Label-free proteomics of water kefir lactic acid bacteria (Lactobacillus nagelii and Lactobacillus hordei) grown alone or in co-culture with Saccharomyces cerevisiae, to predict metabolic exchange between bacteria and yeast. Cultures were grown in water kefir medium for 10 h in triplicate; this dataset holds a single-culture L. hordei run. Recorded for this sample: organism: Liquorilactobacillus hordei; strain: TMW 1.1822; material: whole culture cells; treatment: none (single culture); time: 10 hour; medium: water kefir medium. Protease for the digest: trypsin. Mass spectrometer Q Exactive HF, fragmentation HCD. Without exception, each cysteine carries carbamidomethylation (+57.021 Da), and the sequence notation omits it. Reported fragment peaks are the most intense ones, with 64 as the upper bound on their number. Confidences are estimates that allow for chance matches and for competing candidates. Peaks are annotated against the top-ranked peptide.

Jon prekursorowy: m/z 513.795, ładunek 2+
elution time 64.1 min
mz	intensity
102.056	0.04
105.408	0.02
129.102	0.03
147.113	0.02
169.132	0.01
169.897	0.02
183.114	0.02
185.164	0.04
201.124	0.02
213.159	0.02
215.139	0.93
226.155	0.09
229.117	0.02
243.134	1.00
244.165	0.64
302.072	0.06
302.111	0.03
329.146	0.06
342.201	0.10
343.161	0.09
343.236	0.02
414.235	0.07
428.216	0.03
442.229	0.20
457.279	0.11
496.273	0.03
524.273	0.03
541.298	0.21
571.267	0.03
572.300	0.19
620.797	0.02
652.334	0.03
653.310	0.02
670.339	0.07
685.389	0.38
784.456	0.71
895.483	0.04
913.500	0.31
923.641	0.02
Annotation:
y1: 147.11
y2: 244.17
y3: 343.24
y4: 457.28
y5: 572.30
y6: 685.39
y7: 784.46
y8: 913.50
b2: 243.13
b3: 342.20
y1-H2O: 129.10
y2-H2O: 226.16
y8-H2O: 895.48
a2: 215.14
internal VL-CO: 185.16
internal EV-CO: 201.12
internal VL: 213.16
internal EV: 229.12
internal DNV: 329.15
internal LDN: 343.16
internal VLDN: 442.23
immonium E: 102.06
Rank 1: IEVLDNVPK (near certain)
Molecular formula: C46H79N11O15 | Calculated mass: 1025.5757 Da | Bonds covered: 8 of 8 | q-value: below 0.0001 | From protein: Cd(2+)-exporting ATPase (BSQ50_11965, A0A3Q8CE83) | Organism: Liquorilactobacillus nagelii | Neutral mass: 1025.575 Da | Residues the ladder does not order: none